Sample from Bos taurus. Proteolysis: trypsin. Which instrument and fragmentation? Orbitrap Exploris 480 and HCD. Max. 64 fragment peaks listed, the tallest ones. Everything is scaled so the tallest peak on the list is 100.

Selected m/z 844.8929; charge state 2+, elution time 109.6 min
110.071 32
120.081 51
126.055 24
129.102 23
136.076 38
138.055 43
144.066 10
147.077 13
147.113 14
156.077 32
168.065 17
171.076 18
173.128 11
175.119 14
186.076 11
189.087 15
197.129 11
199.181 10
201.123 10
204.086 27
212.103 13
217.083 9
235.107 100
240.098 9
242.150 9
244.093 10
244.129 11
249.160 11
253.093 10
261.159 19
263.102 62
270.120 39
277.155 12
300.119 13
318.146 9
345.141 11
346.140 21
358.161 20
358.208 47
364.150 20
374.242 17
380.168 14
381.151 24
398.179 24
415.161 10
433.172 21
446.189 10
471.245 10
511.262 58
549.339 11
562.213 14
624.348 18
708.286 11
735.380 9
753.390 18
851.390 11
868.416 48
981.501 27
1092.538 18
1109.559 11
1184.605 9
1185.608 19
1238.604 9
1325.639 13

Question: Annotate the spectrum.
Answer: 110.071 -> imm. H, 120.081 -> imm. F, 156.077 -> y1, 171.076 -> internal TS-H2O, 189.087 -> internal TS, 217.083 -> internal SE, 235.107 -> a2, 242.150 -> internal QI, 253.093 -> y2-NH3, 263.102 -> b2, 270.120 -> y2, 345.141 -> internal SEQ, 346.140 -> b3-H2O, 358.161 -> internal IDE, 364.150 -> b3, 380.168 -> y3-H2O, 381.151 -> y3-NH3, 398.179 -> y3, 433.172 -> b4-H2O, 446.189 -> internal TSEQ, 471.245 -> internal IDEI, 511.262 -> y4, 562.213 -> b5-H2O, 624.348 -> y5, 708.286 -> b6, 735.380 -> y6-H2O, 753.390 -> y6, 851.390 -> y7-NH3, 868.416 -> y7, 981.501 -> y8, 1092.538 -> y9-NH3, 1109.559 -> y9, 1238.604 -> y10, 1325.639 -> y11

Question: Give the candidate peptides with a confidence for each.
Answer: DFTSEQIDEILQNH
Confidence in the match: 0.99